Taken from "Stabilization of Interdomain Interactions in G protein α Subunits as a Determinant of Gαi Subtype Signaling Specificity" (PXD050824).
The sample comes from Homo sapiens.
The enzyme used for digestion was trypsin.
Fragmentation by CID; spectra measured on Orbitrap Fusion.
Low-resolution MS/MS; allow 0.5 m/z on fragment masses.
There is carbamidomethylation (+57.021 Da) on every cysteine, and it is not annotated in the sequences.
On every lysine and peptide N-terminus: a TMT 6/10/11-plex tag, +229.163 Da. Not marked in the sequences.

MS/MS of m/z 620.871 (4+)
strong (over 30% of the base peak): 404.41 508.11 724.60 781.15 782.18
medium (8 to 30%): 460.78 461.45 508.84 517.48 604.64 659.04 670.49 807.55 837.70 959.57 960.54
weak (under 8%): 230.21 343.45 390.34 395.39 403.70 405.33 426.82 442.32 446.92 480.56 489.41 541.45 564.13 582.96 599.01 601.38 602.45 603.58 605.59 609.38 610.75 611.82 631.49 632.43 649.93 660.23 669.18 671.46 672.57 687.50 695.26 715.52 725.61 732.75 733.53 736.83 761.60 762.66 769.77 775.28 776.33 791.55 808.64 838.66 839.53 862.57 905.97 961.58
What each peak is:
y5+: 631.49
y6+ +C: 791.55
y8+ +PA: 959.57
y8++: 480.56
y9++ +K: 659.04
y10++ +M: 724.60
y11++ +I: 781.15
y12++ +I: 837.70
y13+++ +H: 604.64
b2+ +IV: 442.32
b3+ +V: 541.45
b4+ +E: 670.49
b5+ +H: 807.55
b5++: 404.41
b6++ +I: 460.78
b8++ +IM: 582.96
b9++ +K: 761.60
b9+++: 508.11
b7++ or y4-NH3+: 517.48
b4+ M+1: 671.46
b5+ M+1: 808.64
y8+ M+1: 960.54
Best match: IVVEHIIMKPACPLFVR
Conf.: 99%
Elemental formula: C110[13C]8H196N26[15N]2O25S2; Calculated monoisotopic mass: 2479.4577 Da; Bond coverage: 10 of 16; Species: Homo sapiens; Stretches of unproven order: I1-V2, P10-A11, P13-R17